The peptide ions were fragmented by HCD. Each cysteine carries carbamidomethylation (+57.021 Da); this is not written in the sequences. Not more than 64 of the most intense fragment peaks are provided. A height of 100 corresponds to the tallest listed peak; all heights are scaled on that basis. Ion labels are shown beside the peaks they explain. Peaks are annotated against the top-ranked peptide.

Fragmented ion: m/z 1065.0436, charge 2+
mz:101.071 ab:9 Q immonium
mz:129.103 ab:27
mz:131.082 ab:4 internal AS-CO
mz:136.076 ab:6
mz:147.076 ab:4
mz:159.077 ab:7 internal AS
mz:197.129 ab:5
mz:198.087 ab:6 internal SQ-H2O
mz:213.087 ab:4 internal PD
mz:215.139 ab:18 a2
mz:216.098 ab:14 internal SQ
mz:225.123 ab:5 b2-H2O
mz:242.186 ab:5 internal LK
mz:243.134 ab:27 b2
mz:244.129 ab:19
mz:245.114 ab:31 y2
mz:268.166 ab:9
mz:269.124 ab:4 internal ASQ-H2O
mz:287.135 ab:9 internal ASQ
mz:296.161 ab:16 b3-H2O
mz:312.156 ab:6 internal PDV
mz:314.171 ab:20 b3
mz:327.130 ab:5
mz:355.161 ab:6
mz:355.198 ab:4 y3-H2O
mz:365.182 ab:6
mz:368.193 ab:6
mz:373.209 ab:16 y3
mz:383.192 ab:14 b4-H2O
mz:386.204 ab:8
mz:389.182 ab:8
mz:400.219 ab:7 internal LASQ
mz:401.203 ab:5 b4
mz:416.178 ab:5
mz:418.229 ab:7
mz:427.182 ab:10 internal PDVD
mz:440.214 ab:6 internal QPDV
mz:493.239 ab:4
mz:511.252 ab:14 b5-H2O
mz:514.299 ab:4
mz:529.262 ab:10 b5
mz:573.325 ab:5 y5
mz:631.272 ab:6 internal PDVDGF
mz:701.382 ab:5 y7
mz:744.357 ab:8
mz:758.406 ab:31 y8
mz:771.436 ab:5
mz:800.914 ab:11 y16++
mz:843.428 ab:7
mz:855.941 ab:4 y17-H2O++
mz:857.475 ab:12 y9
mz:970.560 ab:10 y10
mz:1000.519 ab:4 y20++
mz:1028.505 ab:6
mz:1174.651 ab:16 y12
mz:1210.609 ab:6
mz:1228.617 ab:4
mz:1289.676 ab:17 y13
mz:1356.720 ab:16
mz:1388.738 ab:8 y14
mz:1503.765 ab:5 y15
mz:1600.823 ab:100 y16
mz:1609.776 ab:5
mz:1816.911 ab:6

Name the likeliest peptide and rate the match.
ELASQPDVDGFLVGGASLKPE
Estimated confidence: near certain, 99%
Not ruled out: none found

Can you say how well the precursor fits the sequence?
Taking 1065.0417 as the calculated m/z, the error equals +1.8 ppm.

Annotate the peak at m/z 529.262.
m/z 529.262 is b5: the first 5 residues (ELASQ), charge 1+.

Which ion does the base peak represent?
What appears at m/z 1600.823 is y16, namely the last 16 residues (PDVDGFLVGGASLKPE), charge 1+.